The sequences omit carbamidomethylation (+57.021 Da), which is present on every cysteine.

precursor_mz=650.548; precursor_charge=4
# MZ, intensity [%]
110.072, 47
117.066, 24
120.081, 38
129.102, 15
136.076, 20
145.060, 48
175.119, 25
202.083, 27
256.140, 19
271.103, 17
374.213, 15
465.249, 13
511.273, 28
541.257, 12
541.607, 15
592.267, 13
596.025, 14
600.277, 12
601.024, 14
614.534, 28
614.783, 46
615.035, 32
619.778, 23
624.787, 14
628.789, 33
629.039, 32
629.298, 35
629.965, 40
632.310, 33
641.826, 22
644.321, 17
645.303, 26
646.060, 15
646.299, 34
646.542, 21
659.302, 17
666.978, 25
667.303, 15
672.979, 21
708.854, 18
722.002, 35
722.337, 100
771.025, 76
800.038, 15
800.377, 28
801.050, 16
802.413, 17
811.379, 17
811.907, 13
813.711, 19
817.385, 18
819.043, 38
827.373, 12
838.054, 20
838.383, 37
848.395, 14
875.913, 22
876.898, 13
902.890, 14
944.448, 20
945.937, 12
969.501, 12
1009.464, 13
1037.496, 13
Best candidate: SGGSFFEHEGRPLCENHFHAQR (99%)
Modifications: only the fixed ones | Monoisotopic mass: 2598.1571 Da | Cleavages seen: 12 of 21 | Protein: Transforming growth factor beta-1-induced transcript 1 protein (Tgfb1i1, Q62219) | Protein positions: 380-401 | Organism: Mus musculus | Order not fixed by the main ion series: E9-N16, H17-F18, A20-Q21
Assigned peaks: 175.119 (y1), 374.213 (y3), 511.273 (y4), 256.140 (y4²⁺), 875.913 (y14²⁺), 944.448 (y15²⁺), 629.965 (y15³⁺), 672.979 (y16³⁺), 722.002 (y17³⁺), 771.025 (y18³⁺), 800.038 (y19³⁺), 600.277 (y19⁴⁺), 819.043 (y20³⁺), 614.534 (y20⁴⁺), 838.054 (y21³⁺), 628.789 (y21⁴⁺), 145.060 (b2), 202.083 (b3), 902.890 (b16²⁺), 271.103 (b4-H2O), 117.066 (a2), 110.072 (imm. H), 120.081 (imm. F), 614.783 (y20⁴⁺ M+1), 615.035 (y20⁴⁺ M+2), 629.039 (y21⁴⁺ M+1), 800.377 (y19³⁺ M+1), 838.383 (y21³⁺ M+1)

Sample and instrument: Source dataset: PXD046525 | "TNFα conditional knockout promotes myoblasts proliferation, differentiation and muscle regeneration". The sample derives from Mus musculus. Sample details: material: primary myoblasts; genotype: floxed control (Tnf flox); time: 2 days differentiation; extract: cytoplasmic protein fraction. The proteins had been digested by trypsin. Mass spectrometer: Orbitrap Exploris 480. Fragmentation method: HCD.